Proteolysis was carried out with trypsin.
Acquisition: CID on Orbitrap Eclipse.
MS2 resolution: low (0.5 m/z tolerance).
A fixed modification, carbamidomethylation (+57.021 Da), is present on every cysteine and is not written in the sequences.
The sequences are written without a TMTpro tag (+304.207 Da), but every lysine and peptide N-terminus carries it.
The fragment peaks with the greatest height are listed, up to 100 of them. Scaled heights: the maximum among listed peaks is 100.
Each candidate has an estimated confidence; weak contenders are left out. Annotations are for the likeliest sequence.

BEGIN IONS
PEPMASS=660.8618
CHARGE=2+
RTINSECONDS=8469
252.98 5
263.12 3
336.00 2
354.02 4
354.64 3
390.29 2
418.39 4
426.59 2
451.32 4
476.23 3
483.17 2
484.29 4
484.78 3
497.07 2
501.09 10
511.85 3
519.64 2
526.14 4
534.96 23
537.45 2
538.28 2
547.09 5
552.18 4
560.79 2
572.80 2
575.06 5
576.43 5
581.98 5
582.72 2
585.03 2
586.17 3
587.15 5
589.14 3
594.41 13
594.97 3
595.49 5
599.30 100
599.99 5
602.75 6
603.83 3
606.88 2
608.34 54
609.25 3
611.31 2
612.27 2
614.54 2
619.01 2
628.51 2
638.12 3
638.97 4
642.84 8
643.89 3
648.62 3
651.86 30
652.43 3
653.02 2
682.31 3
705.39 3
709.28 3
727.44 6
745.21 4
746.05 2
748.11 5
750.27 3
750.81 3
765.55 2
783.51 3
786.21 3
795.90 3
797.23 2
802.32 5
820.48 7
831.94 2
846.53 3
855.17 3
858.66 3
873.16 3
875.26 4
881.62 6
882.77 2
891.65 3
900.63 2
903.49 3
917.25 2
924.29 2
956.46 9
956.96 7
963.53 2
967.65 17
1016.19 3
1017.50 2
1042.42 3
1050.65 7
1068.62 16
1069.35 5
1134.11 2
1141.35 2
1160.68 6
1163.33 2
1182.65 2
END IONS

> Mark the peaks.
mz,ion
252.98,y2
354.02,y3
390.29,a1
418.39,b1
501.09,y4
576.43,b3
651.86,precursor-18^2+
727.44,y6-18
820.48,b5
903.49,y8
967.65,b6
1050.65,b7-18
1068.62,b7

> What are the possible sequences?
LTGPFFTFS, probability 0.99

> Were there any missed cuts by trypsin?
None present.